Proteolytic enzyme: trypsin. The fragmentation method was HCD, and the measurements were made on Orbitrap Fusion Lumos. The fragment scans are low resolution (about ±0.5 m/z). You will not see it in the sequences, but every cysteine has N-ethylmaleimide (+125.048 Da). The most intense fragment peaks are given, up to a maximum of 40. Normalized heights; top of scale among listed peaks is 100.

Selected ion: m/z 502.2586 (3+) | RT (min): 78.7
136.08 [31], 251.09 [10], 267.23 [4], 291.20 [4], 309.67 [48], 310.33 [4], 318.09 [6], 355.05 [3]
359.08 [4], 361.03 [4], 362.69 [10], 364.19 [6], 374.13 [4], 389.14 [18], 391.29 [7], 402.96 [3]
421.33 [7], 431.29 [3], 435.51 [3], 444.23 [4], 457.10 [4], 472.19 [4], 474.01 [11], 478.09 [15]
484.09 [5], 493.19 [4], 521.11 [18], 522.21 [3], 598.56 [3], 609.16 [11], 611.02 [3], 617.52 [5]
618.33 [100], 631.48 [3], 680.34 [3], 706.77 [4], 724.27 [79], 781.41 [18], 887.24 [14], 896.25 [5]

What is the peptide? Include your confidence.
{"IHLNMDYPFNLK": "confident"}

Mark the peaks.
136.08  immonium Y
251.09  b2
309.67  y5++
362.69  b6++
364.19  b3
374.13  y3
391.29  y6++
444.23  b7++
478.09  b4
521.11  y4
522.21  y4 iso1
609.16  b5
618.33  y5
724.27  b6
781.41  y6
887.24  b7
896.25  y7

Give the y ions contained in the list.
y3, y4, y5, y6 and y7.